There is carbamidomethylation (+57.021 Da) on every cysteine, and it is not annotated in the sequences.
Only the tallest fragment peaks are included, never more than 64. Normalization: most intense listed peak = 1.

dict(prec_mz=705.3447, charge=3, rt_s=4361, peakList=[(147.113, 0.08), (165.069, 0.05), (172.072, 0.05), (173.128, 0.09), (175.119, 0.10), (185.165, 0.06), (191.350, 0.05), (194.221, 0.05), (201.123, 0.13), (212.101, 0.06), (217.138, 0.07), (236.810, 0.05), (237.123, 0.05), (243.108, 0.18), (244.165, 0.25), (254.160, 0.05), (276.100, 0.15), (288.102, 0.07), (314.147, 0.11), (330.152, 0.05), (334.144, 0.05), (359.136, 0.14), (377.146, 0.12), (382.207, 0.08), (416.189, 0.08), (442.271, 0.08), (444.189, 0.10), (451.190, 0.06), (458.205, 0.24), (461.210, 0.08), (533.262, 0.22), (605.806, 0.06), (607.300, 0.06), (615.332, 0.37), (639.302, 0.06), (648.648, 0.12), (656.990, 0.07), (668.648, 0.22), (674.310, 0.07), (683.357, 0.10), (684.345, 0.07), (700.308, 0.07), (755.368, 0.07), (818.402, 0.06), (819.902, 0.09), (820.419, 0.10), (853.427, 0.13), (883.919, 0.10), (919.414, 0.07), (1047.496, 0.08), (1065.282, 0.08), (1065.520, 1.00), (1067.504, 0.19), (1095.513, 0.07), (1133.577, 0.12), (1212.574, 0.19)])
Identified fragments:
m/z 147.113: y1 +K
m/z 615.332: y5
m/z 853.427: y7 +TH
m/z 1065.520: y9 +PD
m/z 533.262: y9²⁺
m/z 1212.574: y10 +F
m/z 819.902: y15²⁺
m/z 276.100: b3 +AGM[Oxidation]
m/z 377.146: b4 +T
m/z 1047.496: y9-H2O
m/z 212.101: b3-CH4SO
m/z 359.136: b4-H2O
m/z 458.205: b5-H2O
m/z 172.072: GN internal
m/z 173.128: TV-CO internal
m/z 201.123: TV internal
m/z 243.108: AGN internal
m/z 314.147: AGNA internal
m/z 451.190: PDTH internal
Suggested sequence: AGM[Oxidation]TVIAGNAFPDTHPEIEK (prob. 90%)
Elemental formula: C92H144N24O31S
Calculated monoisotopic mass: 2113.0150 Da
Precursor mass error: -1.3 ppm
Explained intensity: 53%
Backbone bonds with an ion: 8 of 19
Source protein: UDP-N-acetylmuramate--L-alanine ligase (murC, A0ABM5LZY5)
Taxon: Bacillus atrophaeus
Precursor neutral mass: 2113.012 Da
Order not shown by the fragments: A1-M3, I6-A10, P12-D13, T14-H15, P16-E19

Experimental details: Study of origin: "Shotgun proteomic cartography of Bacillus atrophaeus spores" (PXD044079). Taxonomy: Bacillus atrophaeus ATCC 9372. Conditions of this sample: strain: ATCC 9372; material: spores; extract: SDS-PAGE single band, trypsin digest. Cleavage enzyme: trypsin. These spectra were measured on Q Exactive HF.